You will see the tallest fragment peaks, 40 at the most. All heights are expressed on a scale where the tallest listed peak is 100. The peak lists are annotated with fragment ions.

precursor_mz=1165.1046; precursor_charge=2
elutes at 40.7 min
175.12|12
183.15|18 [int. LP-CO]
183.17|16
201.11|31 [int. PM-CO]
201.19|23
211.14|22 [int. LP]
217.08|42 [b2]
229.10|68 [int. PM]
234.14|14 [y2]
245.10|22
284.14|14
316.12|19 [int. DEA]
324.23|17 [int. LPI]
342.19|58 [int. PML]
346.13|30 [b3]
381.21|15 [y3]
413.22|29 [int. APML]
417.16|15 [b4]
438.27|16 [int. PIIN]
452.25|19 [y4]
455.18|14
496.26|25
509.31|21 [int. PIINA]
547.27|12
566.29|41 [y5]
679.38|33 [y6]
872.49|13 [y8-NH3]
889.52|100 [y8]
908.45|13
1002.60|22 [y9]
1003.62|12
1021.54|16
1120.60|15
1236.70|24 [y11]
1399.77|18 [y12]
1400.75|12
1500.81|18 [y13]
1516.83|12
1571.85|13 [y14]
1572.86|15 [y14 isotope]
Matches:
1. TDEAPMLATYSFLPIINAFSK (confidence 0.90)
Mods: none
Calculated mass: 2328.1712 Da
Intensity explained: 77%
Protein match: Isocitrate dehydrogenase [NADP] (idh, A0A0K2G8E9)
Taxon: Nitrospira moscoviensis
Observed mass: 2328.195 Da
Order not shown by the fragments: T1-D2, P5-L7, S11-F12, P14-I15, S20-K21

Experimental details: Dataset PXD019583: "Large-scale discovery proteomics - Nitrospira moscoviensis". The sample under study is from Nitrospira moscoviensis. Recorded for this sample: strain: M-1; genome: NZ_CP011801.1; material: cells; medium: NOB mineral salts medium with nitrite; setting: membrane bioreactor, steady state; extract: membrane protein fraction (DDM solubilised). Proteins were cut into peptides with trypsin. Tandem mass spectra were obtained on Q Exactive.